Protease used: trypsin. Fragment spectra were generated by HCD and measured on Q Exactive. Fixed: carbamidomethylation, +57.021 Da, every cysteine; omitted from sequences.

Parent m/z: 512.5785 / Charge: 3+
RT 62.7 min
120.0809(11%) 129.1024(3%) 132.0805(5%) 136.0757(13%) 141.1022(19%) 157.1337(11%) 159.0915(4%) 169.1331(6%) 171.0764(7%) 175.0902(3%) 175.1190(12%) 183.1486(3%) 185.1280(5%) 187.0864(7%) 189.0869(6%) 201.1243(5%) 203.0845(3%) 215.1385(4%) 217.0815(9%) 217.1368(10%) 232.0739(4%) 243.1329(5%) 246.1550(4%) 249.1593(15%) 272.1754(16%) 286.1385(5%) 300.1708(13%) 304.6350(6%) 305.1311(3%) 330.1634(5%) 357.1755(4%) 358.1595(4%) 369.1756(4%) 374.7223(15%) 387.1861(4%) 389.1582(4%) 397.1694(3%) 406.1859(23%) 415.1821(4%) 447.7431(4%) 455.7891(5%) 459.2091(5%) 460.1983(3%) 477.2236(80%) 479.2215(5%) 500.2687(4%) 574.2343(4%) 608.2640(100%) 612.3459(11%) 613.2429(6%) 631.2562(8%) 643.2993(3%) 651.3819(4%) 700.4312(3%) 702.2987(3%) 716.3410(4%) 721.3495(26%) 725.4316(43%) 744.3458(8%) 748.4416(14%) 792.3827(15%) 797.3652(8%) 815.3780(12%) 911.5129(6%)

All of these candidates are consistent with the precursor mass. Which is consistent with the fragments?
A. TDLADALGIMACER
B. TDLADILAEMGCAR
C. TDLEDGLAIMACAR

(C)
b and y ions matched to peaks: 3 for A, 5 for B and 15 for C.

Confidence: high
Fragment matches: 157.1337 is int. LA-CO, 175.0902 is int. MA-CO, 175.1190 is y1+, 185.1280 is int. LA, 189.0869 is a2+, 203.0845 is int. MA, 215.1385 is int. LE-CO, 217.0815 is b2+, 232.0739 is int. AC, 243.1329 is int. LE, 246.1550 is y2+, 286.1385 is int. DGL, 304.6350 is y5++, 330.1634 is b3+, 357.1755 is int. DGLA, 358.1595 is int. DLE, 389.1582 is y3-NH3+, 406.1859 is y3+, 415.1821 is int. LEDG, 459.2091 is b4+, 460.1983 is y4-NH3+, 477.2236 is y4+, 574.2343 is b5+, 608.2640 is y5+, 613.2429 is b6-H2O+, 631.2562 is b6+, 716.3410 is a7+, 721.3495 is y6+, 744.3458 is b7+, 792.3827 is y7+, 797.3652 is b8-H2O+, 815.3780 is b8+